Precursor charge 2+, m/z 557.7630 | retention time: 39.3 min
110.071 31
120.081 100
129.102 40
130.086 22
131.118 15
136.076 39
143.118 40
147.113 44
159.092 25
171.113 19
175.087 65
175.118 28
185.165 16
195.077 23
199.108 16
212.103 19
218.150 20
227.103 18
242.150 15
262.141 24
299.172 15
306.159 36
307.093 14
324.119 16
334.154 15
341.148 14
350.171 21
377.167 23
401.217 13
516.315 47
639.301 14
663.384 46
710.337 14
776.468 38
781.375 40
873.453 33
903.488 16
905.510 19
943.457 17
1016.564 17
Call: FWAAYVDDK - 99%
PTMs: none
Elemental formula: C54H71N11O15
Precursor error: -1.5 ppm
Explained intensity: 40%
Cleavages seen: 6 of 8
Observed mass: 1113.511 Da
Explained peaks:
mz,ion
147.11,y1
262.14,y2
377.17,y3
710.34,y6
781.38,y7
334.15,b2
639.30,b5
129.10,y1-H2O
130.09,y1-NH3
306.16,a2
120.08,immonium F
136.08,immonium Y
159.09,immonium W

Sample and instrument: The sample material stems from Triticum aestivum. Sample conditions: material: protoplasts; genotype: transient expression of TaSGT1-GFP; treatment: bait TaSGT1-GFP; time: 16 h after transfection; extract: immunoprecipitation eluate. Proteins were cut into peptides with trypsin. Fragmented by HCD.